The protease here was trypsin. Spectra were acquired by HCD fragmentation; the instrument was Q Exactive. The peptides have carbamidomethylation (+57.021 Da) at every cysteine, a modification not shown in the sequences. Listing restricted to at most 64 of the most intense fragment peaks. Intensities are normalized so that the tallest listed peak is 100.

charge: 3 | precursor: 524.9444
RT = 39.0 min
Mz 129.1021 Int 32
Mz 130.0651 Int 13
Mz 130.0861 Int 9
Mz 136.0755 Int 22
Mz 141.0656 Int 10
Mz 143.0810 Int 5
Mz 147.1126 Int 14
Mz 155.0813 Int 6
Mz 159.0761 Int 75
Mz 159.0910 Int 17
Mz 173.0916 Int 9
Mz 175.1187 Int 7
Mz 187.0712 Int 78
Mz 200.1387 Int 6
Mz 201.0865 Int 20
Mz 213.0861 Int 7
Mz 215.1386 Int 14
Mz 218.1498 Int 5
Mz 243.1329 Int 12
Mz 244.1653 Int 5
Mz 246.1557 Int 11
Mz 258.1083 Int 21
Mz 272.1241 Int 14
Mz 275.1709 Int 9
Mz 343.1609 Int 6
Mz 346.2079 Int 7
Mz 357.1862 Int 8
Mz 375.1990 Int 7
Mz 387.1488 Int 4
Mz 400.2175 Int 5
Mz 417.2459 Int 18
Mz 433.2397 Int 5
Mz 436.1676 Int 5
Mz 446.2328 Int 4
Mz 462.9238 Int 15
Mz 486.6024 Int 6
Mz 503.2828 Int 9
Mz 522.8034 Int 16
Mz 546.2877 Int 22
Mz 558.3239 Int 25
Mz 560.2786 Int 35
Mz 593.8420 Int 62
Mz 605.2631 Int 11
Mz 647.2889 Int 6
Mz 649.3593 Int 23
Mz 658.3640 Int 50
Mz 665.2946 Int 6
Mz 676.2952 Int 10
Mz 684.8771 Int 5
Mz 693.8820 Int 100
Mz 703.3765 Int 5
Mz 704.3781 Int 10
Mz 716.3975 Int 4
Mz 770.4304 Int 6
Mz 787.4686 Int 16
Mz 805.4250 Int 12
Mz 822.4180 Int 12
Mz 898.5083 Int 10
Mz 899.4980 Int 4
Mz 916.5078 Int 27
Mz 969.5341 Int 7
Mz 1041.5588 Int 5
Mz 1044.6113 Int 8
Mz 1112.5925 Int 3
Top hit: DAAEAAKEKLEAAGAK, probability 99%
Chemical formula: C66H113N19O25; Intensity explained: 72%; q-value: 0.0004; Order not shown by the fragments: K9-L10
Peaks accounted for:
Mz 129.1021 Int 32 y1-H2O+
Mz 130.0651 Int 13 ?
Mz 130.0861 Int 9 y1-NH3+
Mz 136.0755 Int 22 ?
Mz 141.0656 Int 10 ?
Mz 143.0810 Int 5 int(AA)
Mz 147.1126 Int 14 y1+
Mz 155.0813 Int 6 ?
Mz 159.0761 Int 75 a2+
Mz 159.0910 Int 17 ?
Mz 173.0916 Int 9 int(AE-CO)
Mz 175.1187 Int 7 ?
Mz 187.0712 Int 78 b2+
Mz 200.1387 Int 6 y2-H2O+
Mz 201.0865 Int 20 int(AE)
Mz 213.0861 Int 7 ?
Mz 215.1386 Int 14 int(LE-CO)
Mz 218.1498 Int 5 y2+
Mz 243.1329 Int 12 int(LE)
Mz 244.1653 Int 5 ?
Mz 246.1557 Int 11 ?
Mz 258.1083 Int 21 b3+
Mz 272.1241 Int 14 int(AAE)
Mz 275.1709 Int 9 y3+
Mz 343.1609 Int 6 int(AAEA)
Mz 346.2079 Int 7 y4+
Mz 357.1862 Int 8 ?
Mz 375.1990 Int 7 ?
Mz 387.1488 Int 4 b4+
Mz 400.2175 Int 5 y5-NH3+
Mz 417.2459 Int 18 y5+
Mz 433.2397 Int 5 ?
Mz 436.1676 Int 5 ?
Mz 446.2328 Int 4 ?
Mz 462.9238 Int 15 y14+++
Mz 486.6024 Int 6 y15+++
Mz 503.2828 Int 9 ?
Mz 522.8034 Int 16 y10++
Mz 546.2877 Int 22 y6+
Mz 558.3239 Int 25 y11++
Mz 560.2786 Int 35 ?
Mz 593.8420 Int 62 y12++
Mz 605.2631 Int 11 ?
Mz 647.2889 Int 6 ?
Mz 649.3593 Int 23 y13-H2O++
Mz 658.3640 Int 50 y13++
Mz 665.2946 Int 6 ?
Mz 676.2952 Int 10 ?
Mz 684.8771 Int 5 y14-H2O++
Mz 693.8820 Int 100 y14++
Mz 703.3765 Int 5 ?
Mz 704.3781 Int 10 ?
Mz 716.3975 Int 4 ?
Mz 770.4304 Int 6 ?
Mz 787.4686 Int 16 y8+
Mz 805.4250 Int 12 ?
Mz 822.4180 Int 12 ?
Mz 898.5083 Int 10 ?
Mz 899.4980 Int 4 ?
Mz 916.5078 Int 27 y9+
Mz 969.5341 Int 7 ?
Mz 1041.5588 Int 5 ?
Mz 1044.6113 Int 8 y10+
Mz 1112.5925 Int 3 ?